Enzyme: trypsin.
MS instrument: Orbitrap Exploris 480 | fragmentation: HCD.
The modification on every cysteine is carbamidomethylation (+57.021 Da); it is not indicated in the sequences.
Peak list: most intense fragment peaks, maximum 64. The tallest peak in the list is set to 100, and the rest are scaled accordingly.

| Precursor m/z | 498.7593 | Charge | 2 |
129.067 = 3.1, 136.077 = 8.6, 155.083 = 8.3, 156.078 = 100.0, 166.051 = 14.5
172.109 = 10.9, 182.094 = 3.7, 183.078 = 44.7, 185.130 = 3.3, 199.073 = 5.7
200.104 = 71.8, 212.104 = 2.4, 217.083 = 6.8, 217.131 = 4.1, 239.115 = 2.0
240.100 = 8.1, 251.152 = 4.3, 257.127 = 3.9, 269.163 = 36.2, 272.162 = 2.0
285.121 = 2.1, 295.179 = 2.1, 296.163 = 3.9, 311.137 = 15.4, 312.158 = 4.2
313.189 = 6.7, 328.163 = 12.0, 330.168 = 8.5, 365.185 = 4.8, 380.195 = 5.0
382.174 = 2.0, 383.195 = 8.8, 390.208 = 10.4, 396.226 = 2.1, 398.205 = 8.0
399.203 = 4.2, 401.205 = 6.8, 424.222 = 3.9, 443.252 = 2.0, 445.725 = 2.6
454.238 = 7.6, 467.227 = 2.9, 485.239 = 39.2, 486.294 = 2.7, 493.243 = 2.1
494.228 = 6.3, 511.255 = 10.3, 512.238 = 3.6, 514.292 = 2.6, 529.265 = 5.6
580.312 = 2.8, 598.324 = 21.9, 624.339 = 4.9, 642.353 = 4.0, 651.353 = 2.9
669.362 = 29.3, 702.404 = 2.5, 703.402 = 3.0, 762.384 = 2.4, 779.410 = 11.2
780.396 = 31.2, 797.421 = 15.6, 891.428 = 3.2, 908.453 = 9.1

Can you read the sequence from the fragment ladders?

The neutral mass calculated from the precursor m/z 498.7593 and charge 2+ is 995.504 Da.

In the y series, reading runs from the C-terminus and begins at water plus a proton (19.018):
y1 156.078: +137.060 = H
y2 269.163: +113.085 = L/I
y3 398.205: +129.042 = E
y4 485.239: +87.034 = S
y5 598.324: +113.085 = L/I
y6 669.362: +71.038 = A
y7 797.421: +128.059 = Q
MH+ minus the last y ion: 199.09 = a gap that could be A + Q

b-ion series, N-terminus onward, starting at 1.007 (a proton):
b2 200.104: +199.097 = a gap that could be A + Q
b3 328.163: +128.059 = Q
b4 399.203: +71.040 = A

These singly charged ions give only part of the sequence: [gap 199.097]QALSELH. Mass does not tell L from I, so L stands for either.

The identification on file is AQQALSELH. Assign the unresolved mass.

199.097: AQ, 199.096 by calculation
Peptide mass: 995.504 Da (calculated).

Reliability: secure, 99%
Matched peaks:
156.078 y1
269.163 y2
398.205 y3
485.239 y4
598.324 y5
669.362 y6
797.421 y7
200.104 b2
328.163 b3
399.203 b4
251.152 y2-H2O
380.195 y3-H2O
467.227 y4-H2O
580.312 y5-H2O
651.353 y6-H2O
779.410 y7-H2O
780.396 y7-NH3
390.208 y7-H2O(2+)
908.453 y8-NH3
454.238 y8-H2O(2+)
182.094 b2-H2O
183.078 b2-NH3
311.137 b3-NH3
382.174 b4-NH3
172.109 a2
185.130 int AL
199.073 int SE-H2O
217.083 int SE
257.127 int QQ
272.162 int ALS
312.158 int LSE-H2O
313.189 int QAL
330.168 int LSE
401.205 int ALSE
443.252 int LSEL